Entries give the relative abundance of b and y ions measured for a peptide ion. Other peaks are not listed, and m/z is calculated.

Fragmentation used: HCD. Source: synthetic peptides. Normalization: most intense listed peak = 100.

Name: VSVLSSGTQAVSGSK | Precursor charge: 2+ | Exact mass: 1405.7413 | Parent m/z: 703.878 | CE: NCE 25
#	mass/charge	Abund	Ion
1	147.1128	5	y1+
2	187.1077	19	b2+
3	234.1448	4	y2+
4	286.1761	38	b3+
5	291.1663	7	y3+
6	378.1983	29	y4+
7	399.2602	21	b4+
8	461.2354	3	y10++
9	477.2667	7	y5+
10	486.2922	6	b5+
11	504.7515	4	y11++
12	548.3038	8	y6+
13	561.2935	12	y12++
14	610.8277	15	y13++
15	630.3457	1	b7+
16	654.3437	5	y14++
17	676.3624	8	y7+
18	777.4101	11	y8+
19	834.4316	40	y9+
20	859.4520	3	b9+
21	921.4636	53	y10+
22	930.4891	4	b10+
23	1008.4956	100	y11+
24	1029.5575	2	b11+
25	1121.5797	37	y12+
26	1220.6481	6	y13+
27	1307.6802	1	y14+

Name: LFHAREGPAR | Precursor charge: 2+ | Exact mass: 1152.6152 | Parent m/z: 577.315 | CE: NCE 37
#	mass/charge	Abund	Ion
1	175.1190	100	y1+
2	261.1598	11	b2+
3	343.2088	6	y3+
4	378.7092	11	y7++
5	398.2187	46	b3+
6	400.2303	82	y4+
7	447.2386	32	y8++
8	469.2558	10	b4+
9	490.2591	6	b9++
10	520.7728	25	y9++
11	529.2729	26	y5+
12	625.3569	17	b5+
13	754.3995	22	b6+
14	811.4210	8	b7+
15	979.5108	31	b9+

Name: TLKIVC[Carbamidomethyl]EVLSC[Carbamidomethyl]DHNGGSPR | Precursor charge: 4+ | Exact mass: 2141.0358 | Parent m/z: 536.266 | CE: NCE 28
#	mass/charge	Abund	Ion
1	175.1190	1	y1+
2	215.1390	7	b2+
3	272.1717	3	y2+
4	358.2122	6	b6++
5	359.2037	3	y3+
6	362.6779	5	y7++
7	362.8176	1	y10+++
8	400.5122	4	y11+++
9	416.2252	1	y4+
10	420.1914	2	y8++
11	422.7335	11	b7++
12	456.3181	4	b4+
13	472.2677	2	b8++
14	473.2467	5	y5+
15	500.2067	14	y9++
16	529.8928	2	y14+++
17	543.7227	84	y10++
18	555.3865	10	b5+
19	587.2896	8	y6+
20	600.2647	100	y11++
21	643.3086	20	y17+++
22	649.7990	23	y12++
23	681.0033	3	y18+++
24	714.3203	9	y13++
25	724.3485	5	y7+
26	794.3356	4	y14++
27	839.3754	4	y8+
28	843.8698	2	y15++
29	844.4597	27	b7+
30	900.4118	1	y16++
31	943.5281	10	b8+
32	999.4061	2	y9+
33	1086.4381	2	y10+

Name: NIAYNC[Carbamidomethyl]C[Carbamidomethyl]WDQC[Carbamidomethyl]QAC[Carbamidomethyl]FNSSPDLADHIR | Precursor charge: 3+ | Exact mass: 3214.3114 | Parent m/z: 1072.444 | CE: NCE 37
#	mass/charge	Abund	Ion
1	175.1190	52	y1+
2	228.1343	94	b2+
3	288.2030	10	y2+
4	299.1714	60	b3+
5	425.2619	100	y3+
6	540.2889	21	y4+
7	611.3260	15	y5+
8	724.4100	51	y6+
9	839.4370	14	y7+
10	936.4897	77	y8+
11	1023.5218	32	y9+
12	1110.5538	33	y10+
13	1224.5967	14	y11+
14	1371.6652	12	y12+
15	1602.7329	12	y14+

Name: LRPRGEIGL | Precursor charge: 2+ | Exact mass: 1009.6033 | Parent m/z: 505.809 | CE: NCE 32
#	mass/charge	Abund	Ion
1	132.1019	5	y1+
2	189.1234	13	y2+
3	262.1768	3	b4++
4	270.1924	7	b2+
5	290.6875	1	b5++
6	302.2074	2	y3+
7	355.2088	16	b6++
8	371.2163	1	y7++
9	411.7509	2	b7++
10	440.2616	4	b8++
11	449.2669	100	y8++
12	523.3463	1	b4+
13	644.3726	1	y6+
14	709.4104	1	b6+
15	741.4254	26	y7+
16	897.5265	1	y8+

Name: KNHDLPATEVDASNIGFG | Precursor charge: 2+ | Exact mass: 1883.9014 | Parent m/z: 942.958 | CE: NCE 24
#	mass/charge	Abund	Ion
1	223.1077	6	y2+
2	243.1452	3	b2+
3	280.1292	4	y3+
4	380.2041	3	b3+
5	393.2133	9	y4+
6	495.2310	8	b4+
7	503.7513	1	b9++
8	507.2562	4	y5+
9	553.2855	1	b10++
10	594.2882	5	y6+
11	608.3151	42	b5+
12	610.7990	4	b11++
13	646.3175	8	b12++
14	665.3253	6	y7+
15	689.8335	10	b13++
16	746.8550	58	b14++
17	776.4050	6	b7+
18	780.3522	5	y8+
19	803.3970	100	b15++
20	831.9077	60	b16++
21	877.4526	6	b8+
22	879.4207	5	y9+
23	905.4420	67	b17++
24	1006.4952	7	b9+
25	1008.4633	2	y10+
26	1105.5636	10	b10+
27	1109.5110	2	y11+
28	1220.5906	9	b11+
29	1277.6008	13	y13+
30	1291.6277	5	b12+
31	1378.6598	4	b13+
32	1390.6849	2	y14+
33	1492.7026	2	b14+

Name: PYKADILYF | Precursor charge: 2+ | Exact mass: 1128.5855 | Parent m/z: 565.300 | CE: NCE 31
#	mass/charge	Abund	Ion
1	166.0863	68	y1+
2	261.1234	17	b2+
3	288.1448	3	b5++
4	329.1496	100	y2+
5	344.6869	15	b6++
6	389.2183	17	b3+
7	401.2289	7	b7++
8	442.2336	3	y3+
9	460.2554	13	b4+
10	482.7606	3	b8++
11	575.2824	37	b5+
12	670.3447	6	y5+
13	688.3665	74	b6+
14	801.4505	92	b7+
15	869.4767	7	y7+
16	964.5139	21	b8+
17	1032.5400	5	y8+

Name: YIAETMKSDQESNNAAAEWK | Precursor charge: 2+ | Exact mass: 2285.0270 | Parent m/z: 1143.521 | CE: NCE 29
#	mass/charge	Abund	Ion
1	147.1128	12	y1+
2	277.1547	39	b2+
3	333.1921	100	y2+
4	348.1918	24	b3+
5	462.2347	25	y3+
6	477.2344	15	b4+
7	533.2719	54	y4+
8	578.2820	12	b5+
9	604.3090	45	y5+
10	675.3461	13	y6+
11	692.3085	12	b12++
12	709.3225	19	b6+
13	789.3890	19	y7+
14	837.4175	13	b7+
15	841.8699	7	b15++
16	903.4319	12	y8+
17	905.4072	14	y16++
18	924.4495	13	b8+
19	990.4639	25	y9+
20	1005.4471	16	y18++
21	1039.4764	18	b9+
22	1119.5065	16	y10+
23	1167.5350	8	b10+
24	1247.5651	20	y11+
25	1296.5776	10	b11+
26	1362.5920	12	y12+
27	1449.6240	42	y13+
28	1577.7190	17	y14+

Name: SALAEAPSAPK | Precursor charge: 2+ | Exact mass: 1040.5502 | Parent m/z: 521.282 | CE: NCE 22
#	mass/charge	Abund	Ion
1	147.1128	4	y1+
2	159.0764	31	b2+
3	244.1656	19	y2+
4	272.1605	74	b3+
5	315.2027	6	y3+
6	343.1976	39	b4+
7	385.7058	5	y8++
8	402.2347	3	y4+
9	442.2478	100	y9++
10	472.2402	21	b5+
11	477.7664	3	y10++
12	499.2875	40	y5+
13	543.2773	14	b6+
14	570.3246	51	y6+
15	640.3301	3	b7+
16	699.3672	91	y7+
17	770.4043	100	y8+
18	798.3992	9	b9+
19	883.4883	24	y9+